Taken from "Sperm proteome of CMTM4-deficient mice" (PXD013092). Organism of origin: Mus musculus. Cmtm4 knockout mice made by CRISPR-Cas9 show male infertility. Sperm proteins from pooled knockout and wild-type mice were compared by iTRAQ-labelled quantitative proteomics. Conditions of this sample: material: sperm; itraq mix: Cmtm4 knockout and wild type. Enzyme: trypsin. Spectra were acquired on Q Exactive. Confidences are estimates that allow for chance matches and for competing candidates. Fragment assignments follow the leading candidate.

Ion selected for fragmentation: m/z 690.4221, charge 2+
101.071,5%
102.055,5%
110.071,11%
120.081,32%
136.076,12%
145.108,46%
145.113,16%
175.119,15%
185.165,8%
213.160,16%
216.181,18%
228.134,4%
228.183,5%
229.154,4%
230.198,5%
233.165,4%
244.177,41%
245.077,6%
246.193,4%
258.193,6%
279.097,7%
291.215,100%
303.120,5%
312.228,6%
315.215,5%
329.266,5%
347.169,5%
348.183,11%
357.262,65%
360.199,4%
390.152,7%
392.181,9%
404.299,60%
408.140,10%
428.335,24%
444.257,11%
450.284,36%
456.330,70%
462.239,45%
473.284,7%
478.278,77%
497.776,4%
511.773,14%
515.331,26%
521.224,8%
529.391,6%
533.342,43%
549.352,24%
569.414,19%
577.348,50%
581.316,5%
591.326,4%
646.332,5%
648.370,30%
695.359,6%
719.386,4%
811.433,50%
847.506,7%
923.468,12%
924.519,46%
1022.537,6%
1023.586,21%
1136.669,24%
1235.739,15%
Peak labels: E immonium (102.055), Y immonium (136.076), cleaved tag (145.108), LV-28 internal (185.165), LV internal (213.160), a(1) (216.181), b(1) (244.177), DE internal (245.077), YD internal (279.097), y(1) (291.215), a(2) (329.266), b(2) (357.262), LYD internal (392.181), y(2) (404.299), YDE internal (408.140), a(3) (428.335), b(3) (456.330), y(3)-18 (515.331), LYDE internal (521.224), y(3) (533.342), b(4) (569.414), y(4) (648.370), y(5) (811.433), b(6) (847.506), y(6) (924.519), y(7) (1023.586), y(8) (1136.669)
Call: [iTRAQ4plex]-VLVLYDEIK[iTRAQ4plex]
Reliability: confident, 99%
Elemental formula: C60[13C]6H110N12[15N]2O17
Error: -1.4 ppm
Explained intensity: 62%
Backbone bonds with an ion: 8 of 8